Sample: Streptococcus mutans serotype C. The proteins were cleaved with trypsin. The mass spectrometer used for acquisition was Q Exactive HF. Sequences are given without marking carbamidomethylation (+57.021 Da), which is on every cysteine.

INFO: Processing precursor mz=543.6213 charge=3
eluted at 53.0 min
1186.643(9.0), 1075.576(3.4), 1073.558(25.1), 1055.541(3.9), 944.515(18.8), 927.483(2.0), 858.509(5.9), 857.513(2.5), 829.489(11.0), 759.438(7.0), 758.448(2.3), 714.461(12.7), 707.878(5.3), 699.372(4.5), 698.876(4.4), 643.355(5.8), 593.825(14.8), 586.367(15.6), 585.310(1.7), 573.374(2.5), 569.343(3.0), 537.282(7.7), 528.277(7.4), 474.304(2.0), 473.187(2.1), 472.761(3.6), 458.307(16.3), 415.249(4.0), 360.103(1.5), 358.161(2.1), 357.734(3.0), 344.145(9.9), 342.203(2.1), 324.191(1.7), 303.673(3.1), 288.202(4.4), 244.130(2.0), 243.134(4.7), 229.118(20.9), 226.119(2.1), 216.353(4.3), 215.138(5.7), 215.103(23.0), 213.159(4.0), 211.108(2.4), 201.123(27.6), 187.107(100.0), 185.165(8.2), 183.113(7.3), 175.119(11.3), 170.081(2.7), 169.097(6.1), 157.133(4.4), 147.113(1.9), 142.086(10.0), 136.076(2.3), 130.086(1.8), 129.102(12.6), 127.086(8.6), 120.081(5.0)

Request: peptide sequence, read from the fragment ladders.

Since the precursor at m/z 543.6213 has charge 3+, its neutral mass is 1627.842 Da.

y series, C-terminal residue first, counted from water plus a proton (19.018):
y1 175.119: +156.101 = R
y2 288.202: +113.083 = L/I
y4 458.307: +170.105 = possibly A + V, or G + L/I
y5 586.367: +128.060 = Q
y6 714.461: +128.094 = K
y7 829.489: +115.028 = D
y8 944.515: +115.026 = D
y9 1073.558: +129.043 = E
y10 1186.643: +113.085 = L/I
Delta mass, final y ion to intact peptide (MH+): 442.21 = residues left unassigned

The b ladder begins at 1.007 (a proton) and is read from the N-terminus:
b2 215.103: +214.096 = possibly D + V
b3 344.145: +129.042 = E

Across the two ladders, b 344.145 to the complement of y 1186.643: 99.07 = V

From these steps alone: [gap 214.096]EVLEDDKQ[gap 170.105]LR. L stands for leucine or isoleucine, which have the same mass.

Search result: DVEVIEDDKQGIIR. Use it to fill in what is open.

214.096 Da is DV, whose residues add up to 214.095.
170.105 Da is GI, whose residues add up to 170.106.
Whole peptide: calculated 1627.842 Da, measured 1627.842.

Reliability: 99%
Annotated peaks:
m/z 187.11: a2
m/z 201.12: int(VE-CO)
m/z 1073.56: y9
m/z 215.10: b2
m/z 229.12: int(VE)
m/z 944.52: y8
m/z 458.31: y4
m/z 586.37: y5
m/z 593.83: y10++
m/z 714.46: y6
m/z 175.12: y1
m/z 829.49: y7
m/z 344.15: b3
m/z 1186.64: y10
m/z 185.17: int(VI-CO)
m/z 537.28: y9++
m/z 528.28: y9-H2O++
m/z 643.36: y11++
m/z 215.14: int(IE-CO)
m/z 707.88: y12++
m/z 243.13: int(IE)
m/z 699.37: y12-NH3++
m/z 288.20: y2
m/z 698.88: y12-H2O++
m/z 213.16: int(VI)
m/z 415.25: y7++
m/z 1055.54: y9-H2O
m/z 472.76: y8++
m/z 569.34: y5-NH3
m/z 357.73: y6++
m/z 211.11: int(VE-H2O)
m/z 358.16: int(IED)
m/z 473.19: int(IEDD)
m/z 342.20: int(EVI)
m/z 927.48: y8-NH3
m/z 244.13: int(DK)
m/z 324.19: int(EVI-H2O)
m/z 585.31: y10-NH3++
m/z 360.10: int(EDD)